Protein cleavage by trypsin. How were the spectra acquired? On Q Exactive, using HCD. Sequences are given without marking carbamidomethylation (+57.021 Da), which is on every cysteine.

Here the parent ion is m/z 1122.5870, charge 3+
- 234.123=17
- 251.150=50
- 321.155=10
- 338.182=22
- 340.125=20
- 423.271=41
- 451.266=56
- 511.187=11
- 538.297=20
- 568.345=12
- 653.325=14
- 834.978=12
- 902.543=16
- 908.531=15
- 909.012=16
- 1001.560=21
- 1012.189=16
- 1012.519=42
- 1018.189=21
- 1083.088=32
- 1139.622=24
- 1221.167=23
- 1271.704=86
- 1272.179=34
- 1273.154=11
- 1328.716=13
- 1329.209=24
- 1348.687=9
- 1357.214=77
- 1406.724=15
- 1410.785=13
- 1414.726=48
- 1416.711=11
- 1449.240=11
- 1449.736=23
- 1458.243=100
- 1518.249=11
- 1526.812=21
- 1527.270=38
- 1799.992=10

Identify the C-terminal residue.
R, arginine.

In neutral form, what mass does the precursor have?
The expression (m/z − 1.00728) × 3 evaluates to 3364.739 Da.

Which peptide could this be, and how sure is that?
  SLLHSN(deam)GNTYLYWFLQRPGQSPQLLIYR: firm

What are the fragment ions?
int(LH) 251.150
y2-NH3+ 321.155
y2+ 338.182
int(HSN(deam)) 340.125
a4+ 423.271
b4+ 451.266
b5+ 538.297
b6+ 653.325
y14++ 834.978
y7+ 902.543
y16++ 1001.560
y25+++ 1018.189
y17++ 1083.088
y18++ 1139.622
y19++ 1221.167
y11+ 1271.704
y21++ 1328.716
y21++ 13C 1329.209
y22-NH3++ 1348.687
y22++ 1357.214
y12-NH3+ 1410.785
y23++ 1414.726
b25-H2O++ 1449.240
b25-NH3++ 1449.736
b25++ 1458.243
y25-NH3++ 1518.249